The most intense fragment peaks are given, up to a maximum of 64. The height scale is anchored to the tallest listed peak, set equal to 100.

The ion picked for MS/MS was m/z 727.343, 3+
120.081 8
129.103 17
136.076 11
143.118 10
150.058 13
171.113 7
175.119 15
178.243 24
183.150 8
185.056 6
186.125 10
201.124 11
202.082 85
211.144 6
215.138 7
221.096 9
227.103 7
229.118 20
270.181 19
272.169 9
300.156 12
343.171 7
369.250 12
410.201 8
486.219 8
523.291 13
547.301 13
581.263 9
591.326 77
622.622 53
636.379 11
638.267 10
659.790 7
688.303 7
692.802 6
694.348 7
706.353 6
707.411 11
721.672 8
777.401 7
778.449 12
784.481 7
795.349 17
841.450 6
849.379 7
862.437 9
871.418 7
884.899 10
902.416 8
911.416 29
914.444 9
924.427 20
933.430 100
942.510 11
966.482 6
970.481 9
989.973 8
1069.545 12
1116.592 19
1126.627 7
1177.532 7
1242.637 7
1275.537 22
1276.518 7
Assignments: {"175.119": "y1 +R", "591.326": "y5", "706.353": "y6 +D", "862.437": "y8 +GV", "849.379": "y15++", "884.899": "y16++ +A", "933.430": "y17++ +P", "622.622": "y17+++", "989.973": "y18++ +I", "202.082": "b2 +SN", "486.219": "b9++", "659.790": "b12++ +AFE", "688.303": "b13++ +G", "795.349": "b15++ +VD", "924.427": "y17-H2O++", "185.056": "b2-NH3", "721.672": "p-NH3+++", "183.150": "IP-CO internal", "211.144": "IP internal", "120.081": "immonium F"}
Best match: SNIPALAEHAFEGVDPTFAR, carrying a potassium ion in place of a proton (+37.956 Da) at an undetermined site
Assignment confidence: high
Observed mass: 2179.007 Da

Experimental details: The biological material was derived from Moorella thermoacetica ATCC 39073. The sample: strain: ATCC 39073. Protease used: trypsin. Instrument used: Orbitrap Fusion Lumos. Fragmentation used: HCD.